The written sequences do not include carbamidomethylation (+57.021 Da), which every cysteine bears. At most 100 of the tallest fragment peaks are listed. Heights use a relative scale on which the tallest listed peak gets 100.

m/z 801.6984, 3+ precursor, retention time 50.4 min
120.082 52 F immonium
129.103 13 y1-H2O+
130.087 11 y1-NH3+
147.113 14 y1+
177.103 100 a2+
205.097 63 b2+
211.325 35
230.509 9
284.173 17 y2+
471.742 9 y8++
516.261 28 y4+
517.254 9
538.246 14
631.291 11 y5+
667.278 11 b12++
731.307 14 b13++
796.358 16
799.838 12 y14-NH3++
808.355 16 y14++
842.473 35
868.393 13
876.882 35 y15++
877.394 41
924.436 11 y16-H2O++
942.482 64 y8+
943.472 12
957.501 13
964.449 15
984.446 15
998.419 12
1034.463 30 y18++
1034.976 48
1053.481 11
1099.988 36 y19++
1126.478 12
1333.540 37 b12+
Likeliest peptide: GFMTTIHSYTGDQPTLDTMHK + a sodium ion in place of a proton (+21.982 Da) (site open)
Estimated probability: 0.90
Taxon: Brucella abortus

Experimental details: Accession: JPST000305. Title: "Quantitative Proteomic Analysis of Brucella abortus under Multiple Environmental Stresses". Species sampled: Brucella abortus. Brucella abortus was exposed for 3 h to seven single stresses (serum, nutrient starvation, acid/heat/salt/osmotic, peroxide/nitric oxide, oxygen deficiency, iron limitation, polymyxin B) and a combined multi-stress, then compared with a control grown in tryptic soy broth. Label-free proteomics quantified the proteome changes, with two biological and two technical replicates per condition. Sample conditions: strain: 104-M; material: cells. Digestion protease: trypsin. These spectra were measured on Q Exactive.